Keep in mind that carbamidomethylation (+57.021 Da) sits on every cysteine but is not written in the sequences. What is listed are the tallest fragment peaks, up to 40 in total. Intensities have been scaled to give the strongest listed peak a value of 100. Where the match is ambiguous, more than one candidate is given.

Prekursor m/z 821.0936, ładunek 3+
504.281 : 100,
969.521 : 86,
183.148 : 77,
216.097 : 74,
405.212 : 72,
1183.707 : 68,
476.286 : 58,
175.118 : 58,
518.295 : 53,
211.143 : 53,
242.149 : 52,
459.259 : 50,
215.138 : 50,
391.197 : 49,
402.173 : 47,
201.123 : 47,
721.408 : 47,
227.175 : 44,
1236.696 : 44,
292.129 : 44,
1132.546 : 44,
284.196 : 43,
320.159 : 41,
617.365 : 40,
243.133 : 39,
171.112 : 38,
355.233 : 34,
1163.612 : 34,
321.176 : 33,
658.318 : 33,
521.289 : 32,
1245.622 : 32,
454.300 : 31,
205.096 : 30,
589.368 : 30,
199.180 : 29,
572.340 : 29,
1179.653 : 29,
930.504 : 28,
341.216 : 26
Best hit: GLSGFNVGASYTAGPLFTSLTVSSK
ID confidence: 0.90
Mods: none
Molecular formula: C111H173N27O36
Share of listed intensity explained: 18%
Backbone bonds with an ion: 7 of 24
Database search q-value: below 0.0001
Organism: Phaeodactylum tricornutum
Measured neutral mass: 2460.259 Da
Order not shown by the fragments: G1-L2, S3-A13, P15-L16, F17-T18, S19-L20, T21-V22, S23-K25
Fragment annotation: 171.112 -> b2; 321.176 -> y3; 521.289 -> y5; 658.318 -> b7-NH3; 721.408 -> y7; 969.521 -> y9; 1179.653 -> y11; 1236.696 -> y12

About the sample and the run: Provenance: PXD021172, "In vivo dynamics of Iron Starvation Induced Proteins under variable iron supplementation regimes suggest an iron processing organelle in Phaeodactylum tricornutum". Derived from Phaeodactylum tricornutum. Experimental condition: material: cells. Protease: trypsin. The instrument in this experiment was Q Exactive Plus.